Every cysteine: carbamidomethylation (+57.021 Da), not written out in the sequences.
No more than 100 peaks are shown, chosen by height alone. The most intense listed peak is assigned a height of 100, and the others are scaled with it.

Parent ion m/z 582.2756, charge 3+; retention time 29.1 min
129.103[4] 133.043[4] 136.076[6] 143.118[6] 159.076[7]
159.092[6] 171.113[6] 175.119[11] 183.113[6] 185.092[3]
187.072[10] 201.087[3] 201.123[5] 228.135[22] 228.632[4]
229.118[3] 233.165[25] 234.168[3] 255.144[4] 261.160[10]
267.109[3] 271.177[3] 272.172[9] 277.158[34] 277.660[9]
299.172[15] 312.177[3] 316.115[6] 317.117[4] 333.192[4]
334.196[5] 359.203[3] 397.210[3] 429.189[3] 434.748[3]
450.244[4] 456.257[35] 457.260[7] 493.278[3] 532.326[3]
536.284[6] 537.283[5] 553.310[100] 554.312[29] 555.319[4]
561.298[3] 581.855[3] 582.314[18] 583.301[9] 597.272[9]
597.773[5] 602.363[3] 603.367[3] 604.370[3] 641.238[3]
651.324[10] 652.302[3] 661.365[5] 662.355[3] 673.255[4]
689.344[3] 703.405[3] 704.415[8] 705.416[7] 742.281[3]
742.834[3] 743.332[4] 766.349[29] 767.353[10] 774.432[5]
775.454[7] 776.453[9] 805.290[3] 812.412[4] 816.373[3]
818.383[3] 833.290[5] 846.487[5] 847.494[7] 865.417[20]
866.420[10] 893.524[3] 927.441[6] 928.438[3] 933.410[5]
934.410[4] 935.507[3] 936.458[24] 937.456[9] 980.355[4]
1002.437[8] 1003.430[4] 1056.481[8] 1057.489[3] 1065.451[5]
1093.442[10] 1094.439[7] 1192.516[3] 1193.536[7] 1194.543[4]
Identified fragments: 175.119 y1 +R, 272.172 y2 +P, 359.203 y3 +S, 456.257 y4 +P, 228.632 y4^2+, 553.310 y5 +P, 277.158 y5^2+, 812.412 y7 +CV, 927.441 y8 +D, 1056.481 y9 +E, 1193.536 y10 +H, 597.272 y10^2+, 742.834 y12^2+ +YQ, 816.373 y13^2+ +F, 261.160 b2 +IF, 689.344 b5 +YQH, 818.383 b6 +E, 933.410 b7 +D, 1093.442 b8 +C, 1192.516 b9 +V, 255.144 y2-NH3, 536.284 y5-NH3, 652.302 y11-H2O^2+, 233.165 a2, 1065.451 a8, 185.092 PS internal, 267.109 HE internal, 429.189 YQH internal, 133.043 immonium C(cam), 136.076 immonium Y, 234.168 a2 13C, 277.660 y5^2+ 13C, 457.260 y4 13C, 554.312 y5 13C, 555.319 y5 13C2, 597.773 y10^2+ 13C, 743.332 y12^2+ 13C, 928.438 y8 13C, 934.410 b7 13C, 1057.489 y9 13C, 1094.439 b8 13C, 1194.543 y10 13C
Possible identities:
- IFYQHEDCVPPSPR | 0.99
Modified residues: only the fixed ones; Theoretical neutral mass: 1743.8039 Da; Error: +0.6 ppm; Bond coverage: 12 of 13; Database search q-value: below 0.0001; Species: Frankia alni
Apparently also in the isolation window: GAVAVDNSGAFR, charge 2, m/z 582.30; its peaks: 228.135 b3, 299.172 b4, 450.244 y4, 537.283 y5, 651.324 y6, 766.349 y7, 865.417 y8, 936.458 y9

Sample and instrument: The sample analysed here came from Frankia alni ACN14a. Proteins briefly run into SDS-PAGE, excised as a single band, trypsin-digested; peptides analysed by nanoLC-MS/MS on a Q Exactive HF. Sample details: strain: ACN14a. Protease: trypsin.